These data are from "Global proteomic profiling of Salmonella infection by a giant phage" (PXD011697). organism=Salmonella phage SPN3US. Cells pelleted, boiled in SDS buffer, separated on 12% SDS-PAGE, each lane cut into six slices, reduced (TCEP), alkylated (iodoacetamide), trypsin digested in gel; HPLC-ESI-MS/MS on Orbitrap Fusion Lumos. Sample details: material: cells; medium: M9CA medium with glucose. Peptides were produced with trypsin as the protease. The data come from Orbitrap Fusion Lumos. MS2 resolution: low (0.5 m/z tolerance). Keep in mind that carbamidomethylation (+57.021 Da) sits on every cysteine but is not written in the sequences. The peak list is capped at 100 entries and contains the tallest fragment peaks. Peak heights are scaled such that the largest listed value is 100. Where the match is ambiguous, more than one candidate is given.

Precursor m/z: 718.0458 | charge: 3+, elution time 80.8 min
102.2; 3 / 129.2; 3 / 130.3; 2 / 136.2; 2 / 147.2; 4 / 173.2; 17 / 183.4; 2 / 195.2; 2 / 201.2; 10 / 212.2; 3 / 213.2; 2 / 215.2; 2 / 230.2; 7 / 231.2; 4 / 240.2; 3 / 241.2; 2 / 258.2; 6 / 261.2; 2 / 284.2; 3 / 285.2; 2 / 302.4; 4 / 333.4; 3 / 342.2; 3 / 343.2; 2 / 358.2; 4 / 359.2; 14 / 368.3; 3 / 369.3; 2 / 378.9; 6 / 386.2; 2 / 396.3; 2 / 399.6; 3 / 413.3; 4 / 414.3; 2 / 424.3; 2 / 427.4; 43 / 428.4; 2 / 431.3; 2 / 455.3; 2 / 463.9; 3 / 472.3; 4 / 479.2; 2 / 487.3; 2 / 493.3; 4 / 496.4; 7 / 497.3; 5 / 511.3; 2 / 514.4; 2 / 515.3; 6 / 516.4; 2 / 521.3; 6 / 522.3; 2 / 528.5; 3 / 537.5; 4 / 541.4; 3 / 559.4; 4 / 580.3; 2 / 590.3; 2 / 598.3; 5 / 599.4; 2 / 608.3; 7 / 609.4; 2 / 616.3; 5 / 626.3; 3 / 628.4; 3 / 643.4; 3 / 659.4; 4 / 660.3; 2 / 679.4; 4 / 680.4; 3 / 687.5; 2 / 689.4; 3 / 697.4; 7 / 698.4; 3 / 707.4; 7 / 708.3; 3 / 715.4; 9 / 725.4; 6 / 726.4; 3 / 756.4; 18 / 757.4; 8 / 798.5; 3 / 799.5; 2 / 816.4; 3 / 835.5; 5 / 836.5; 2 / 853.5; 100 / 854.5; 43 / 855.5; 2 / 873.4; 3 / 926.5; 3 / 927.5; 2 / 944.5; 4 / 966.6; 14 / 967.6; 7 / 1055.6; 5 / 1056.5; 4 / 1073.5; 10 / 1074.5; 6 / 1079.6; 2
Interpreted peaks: {"y_7": 853.5, "y_7++": 427.4, "y_7 M+1": 854.5, "y_6": 756.4, "a_2": 173.2, "y_8": 966.6, "b_10": 1073.5, "b_2": 201.2, "b_7": 715.4, "y_6 M+1": 757.4, "b_7-H2O": 697.4, "y_4": 496.4, "b_10 M+1": 1074.5, "b_6-H2O": 598.3, "b_6": 616.3, "y_7-H2O": 835.5, "b_10-H2O": 1055.6, "b_5": 559.4, "y_1": 147.2, "b_9": 944.5, "y_5": 659.4, "y_1-H2O": 129.2, "b_8-H2O": 798.5, "b_8": 816.4, "b_3-H2O": 284.2, "b_4": 431.3, "y_9": 1079.6, "Y immonium": 136.2, "b_8-H2O M+1": 799.5}
Sequence: SLTEQGVTQEIIPPYYSVK
Match confidence: near certain
Modifications: none; Theoretical neutral mass: 2151.1100 Da; Backbone bonds with an ion: 14 of 18; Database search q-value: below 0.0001; Neutral mass: 2151.116 Da; Residues whose order the peaks leave open: S1-L2, T3-E4, Y16-V18